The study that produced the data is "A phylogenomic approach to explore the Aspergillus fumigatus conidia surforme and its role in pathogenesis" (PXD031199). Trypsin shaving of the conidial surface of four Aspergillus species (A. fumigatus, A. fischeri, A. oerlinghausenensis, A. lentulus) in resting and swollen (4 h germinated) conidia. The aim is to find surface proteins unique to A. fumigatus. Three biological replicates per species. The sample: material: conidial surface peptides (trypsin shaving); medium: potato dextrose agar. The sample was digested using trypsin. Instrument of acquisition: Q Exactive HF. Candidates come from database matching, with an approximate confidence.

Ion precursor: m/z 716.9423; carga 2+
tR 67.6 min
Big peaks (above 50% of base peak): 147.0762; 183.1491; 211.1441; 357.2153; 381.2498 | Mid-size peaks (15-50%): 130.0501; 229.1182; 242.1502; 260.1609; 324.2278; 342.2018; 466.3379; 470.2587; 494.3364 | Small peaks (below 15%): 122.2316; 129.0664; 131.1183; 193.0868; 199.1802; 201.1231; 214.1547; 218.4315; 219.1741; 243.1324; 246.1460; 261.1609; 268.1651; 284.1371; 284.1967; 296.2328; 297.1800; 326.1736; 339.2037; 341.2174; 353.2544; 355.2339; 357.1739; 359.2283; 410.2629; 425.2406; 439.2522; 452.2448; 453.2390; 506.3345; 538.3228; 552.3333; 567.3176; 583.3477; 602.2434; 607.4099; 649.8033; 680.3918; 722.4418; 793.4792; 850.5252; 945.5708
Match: LDLQIPIIGIPIQ, probability 0.99
Modifications: none | Calculated monoisotopic mass: 1431.8701 Da | Explained intensity: 82% | Bond coverage: 9 of 12 | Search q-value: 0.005 | Cleavage: one end was not made by the enzyme
Explained peaks: {"147.0762": "y1", "260.1609": "y2", "357.2153": "y3", "850.5252": "y8", "229.1182": "b2", "342.2018": "b3", "470.2587": "b4", "583.3477": "b5", "680.3918": "b6", "793.4792": "b7", "129.0664": "y1-H2O", "130.0501": "y1-NH3", "242.1502": "y2-H2O", "243.1324": "y2-NH3", "339.2037": "y3-H2O", "452.2448": "b4-H2O", "453.2390": "b4-NH3", "945.5708": "b9-H2O", "201.1231": "a2", "183.1491": "internal-IP-CO", "211.1441": "internal-IP", "268.1651": "internal-GIP", "284.1967": "internal-IIG", "324.2278": "internal-IPI", "355.2339": "internal-LQI", "357.1739": "internal-DLQ", "381.2498": "internal-PIIG", "494.3364": "internal-PIIGI"}